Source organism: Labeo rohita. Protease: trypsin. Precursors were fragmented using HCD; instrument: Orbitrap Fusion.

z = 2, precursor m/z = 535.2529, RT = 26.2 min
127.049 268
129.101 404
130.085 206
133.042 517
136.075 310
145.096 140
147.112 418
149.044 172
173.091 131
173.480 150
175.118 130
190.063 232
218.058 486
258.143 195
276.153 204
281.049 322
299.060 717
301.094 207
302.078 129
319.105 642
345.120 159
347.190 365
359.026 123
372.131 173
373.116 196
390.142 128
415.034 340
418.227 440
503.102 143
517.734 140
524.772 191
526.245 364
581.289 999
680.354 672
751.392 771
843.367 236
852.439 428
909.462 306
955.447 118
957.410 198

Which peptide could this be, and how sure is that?
#1 C(+57.02)GTAVYAAEK (secure, 99%)

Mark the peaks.
129.101 = y_1-18 | 130.085 = y_1-17 | 133.042 = a_1 | 136.075 = Imm-Y | 145.096 = int(TA-28) | 147.112 = y_1 | 173.091 = int(TA) | 190.063 = a_2 | 218.058 = b_2 | 258.143 = y_2-18 | 276.153 = y_2 | 301.094 = b_3-18 | 319.105 = b_3 | 347.190 = y_3 | 372.131 = b_4-18 | 390.142 = b_4 | 418.227 = y_4 | 526.245 = precursor-18^2 | 581.289 = y_5 | 680.354 = y_6 | 751.392 = y_7 | 852.439 = y_8 | 909.462 = y_9